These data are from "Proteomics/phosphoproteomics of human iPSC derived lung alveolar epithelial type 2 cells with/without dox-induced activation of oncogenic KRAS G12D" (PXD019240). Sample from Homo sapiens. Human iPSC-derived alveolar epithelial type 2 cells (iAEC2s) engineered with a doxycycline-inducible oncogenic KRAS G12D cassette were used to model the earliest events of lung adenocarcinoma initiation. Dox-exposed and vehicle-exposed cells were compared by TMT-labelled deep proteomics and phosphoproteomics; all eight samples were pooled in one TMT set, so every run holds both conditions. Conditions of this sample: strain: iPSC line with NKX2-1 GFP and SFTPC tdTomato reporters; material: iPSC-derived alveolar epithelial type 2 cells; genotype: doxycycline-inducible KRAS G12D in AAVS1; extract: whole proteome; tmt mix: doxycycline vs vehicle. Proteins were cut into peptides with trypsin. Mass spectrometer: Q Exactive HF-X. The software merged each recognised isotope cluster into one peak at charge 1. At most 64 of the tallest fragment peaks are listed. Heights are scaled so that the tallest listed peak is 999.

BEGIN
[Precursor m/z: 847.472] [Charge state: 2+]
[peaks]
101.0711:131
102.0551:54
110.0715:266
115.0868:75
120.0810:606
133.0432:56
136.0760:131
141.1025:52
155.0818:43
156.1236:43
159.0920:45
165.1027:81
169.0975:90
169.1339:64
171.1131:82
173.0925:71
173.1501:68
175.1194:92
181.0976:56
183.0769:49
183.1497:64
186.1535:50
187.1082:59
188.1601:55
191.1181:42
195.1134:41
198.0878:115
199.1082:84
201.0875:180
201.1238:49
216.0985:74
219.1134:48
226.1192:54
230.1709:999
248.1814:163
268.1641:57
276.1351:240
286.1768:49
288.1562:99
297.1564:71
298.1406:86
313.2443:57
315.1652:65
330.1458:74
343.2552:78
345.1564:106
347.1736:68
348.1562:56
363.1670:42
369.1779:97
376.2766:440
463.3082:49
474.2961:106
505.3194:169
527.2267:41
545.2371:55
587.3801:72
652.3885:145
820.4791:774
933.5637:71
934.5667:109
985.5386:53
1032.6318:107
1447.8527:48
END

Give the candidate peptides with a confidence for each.
* EAFQSVVLPAFEK(tmt): confident, 99%

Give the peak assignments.
101.0711  immonium Q
102.0551  a1
120.0810  immonium F
173.0925  a2
183.0769  b2-H2O
201.0875  b2
230.1709  intact tag
268.1641  int(SVV-H2O)
286.1768  int(SVV)
297.1564  int(QSV-H2O)
315.1652  int(QSV)
330.1458  b3-H2O
345.1564  int(FQS-H2O)
347.1736  int(AFQ)
348.1562  b3
363.1670  int(FQS)
376.2766  y1
505.3194  y2
545.2371  b5-H2O
652.3885  y3
820.4791  y5
933.5637  y6
1032.6318  y7

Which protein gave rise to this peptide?
Enhancer of mRNA-decapping protein 4 (EDC4, Q6P2E9), residues 1116 to 1128.

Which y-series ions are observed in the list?
y1, y2, y3, y5, y6 and y7.